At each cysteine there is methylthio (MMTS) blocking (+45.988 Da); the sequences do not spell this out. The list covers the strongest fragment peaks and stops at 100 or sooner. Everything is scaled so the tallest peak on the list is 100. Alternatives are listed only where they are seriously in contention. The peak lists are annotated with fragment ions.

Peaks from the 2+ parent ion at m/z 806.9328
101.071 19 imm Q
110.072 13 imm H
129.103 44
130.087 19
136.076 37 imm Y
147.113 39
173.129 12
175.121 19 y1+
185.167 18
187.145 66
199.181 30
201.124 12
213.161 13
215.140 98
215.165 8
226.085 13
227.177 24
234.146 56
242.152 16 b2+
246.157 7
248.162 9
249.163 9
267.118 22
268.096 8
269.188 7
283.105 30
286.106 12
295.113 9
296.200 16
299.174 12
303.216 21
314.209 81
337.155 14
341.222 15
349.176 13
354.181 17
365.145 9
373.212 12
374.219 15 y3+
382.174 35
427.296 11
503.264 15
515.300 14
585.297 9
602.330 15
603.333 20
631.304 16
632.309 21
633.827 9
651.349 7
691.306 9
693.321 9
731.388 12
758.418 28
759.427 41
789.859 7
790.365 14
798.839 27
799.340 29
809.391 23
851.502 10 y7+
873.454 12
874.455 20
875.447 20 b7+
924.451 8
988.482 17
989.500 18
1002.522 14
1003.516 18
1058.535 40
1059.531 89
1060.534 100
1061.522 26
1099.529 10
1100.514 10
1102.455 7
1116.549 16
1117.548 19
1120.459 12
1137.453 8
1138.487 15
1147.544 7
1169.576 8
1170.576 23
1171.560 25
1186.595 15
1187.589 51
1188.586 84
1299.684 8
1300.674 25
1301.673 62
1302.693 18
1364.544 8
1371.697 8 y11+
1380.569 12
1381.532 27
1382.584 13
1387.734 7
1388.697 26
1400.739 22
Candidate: LQELDYIHLNAQR (confidence 35%)
Observed mass: 1611.851 Da

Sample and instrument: The sample comes from Saccharomyces cerevisiae. The sample: material: mitochondria; method: Orbitrap Exploris 480, DDA positive mode. Digested with trypsin.